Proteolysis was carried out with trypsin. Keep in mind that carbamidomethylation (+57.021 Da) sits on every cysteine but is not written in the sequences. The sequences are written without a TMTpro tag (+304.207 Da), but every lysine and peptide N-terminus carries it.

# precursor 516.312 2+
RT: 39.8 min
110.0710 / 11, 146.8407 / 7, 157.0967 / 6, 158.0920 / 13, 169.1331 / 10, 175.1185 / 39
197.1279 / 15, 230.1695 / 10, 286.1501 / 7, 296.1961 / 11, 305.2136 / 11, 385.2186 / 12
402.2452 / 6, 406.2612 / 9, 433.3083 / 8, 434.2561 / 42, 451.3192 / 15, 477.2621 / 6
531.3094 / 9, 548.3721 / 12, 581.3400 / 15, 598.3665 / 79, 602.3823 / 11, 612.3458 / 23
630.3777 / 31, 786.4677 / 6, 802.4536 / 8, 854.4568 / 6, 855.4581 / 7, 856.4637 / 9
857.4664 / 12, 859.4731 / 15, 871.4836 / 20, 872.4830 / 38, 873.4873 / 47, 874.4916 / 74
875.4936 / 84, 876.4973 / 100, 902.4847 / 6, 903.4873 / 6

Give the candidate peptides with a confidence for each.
{"EPVVGAR": "99%"}

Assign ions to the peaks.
[(175.1185, "y1+"), (402.2452, "y4+"), (598.3665, "y6+"), (434.2561, "b1+"), (531.3094, "b2+"), (630.3777, "b3+"), (786.4677, "b5+"), (158.0920, "y1-NH3+"), (286.1501, "y3-NH3+"), (385.2186, "y4-NH3+"), (581.3400, "y6-NH3+"), (406.2612, "a1+"), (602.3823, "a3+"), (296.1961, "int PVV"), (305.2136, "intact tag")]

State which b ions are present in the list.
b1, b2, b3 and b5.

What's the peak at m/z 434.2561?
The peak at m/z 434.2561 is b1+: the first residue (E), charge 1+.

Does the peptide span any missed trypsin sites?
Zero missed sites.

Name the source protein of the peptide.
Chitinase domain-containing protein 1 (CHID1, Q9BWS9), residues 314 to 320.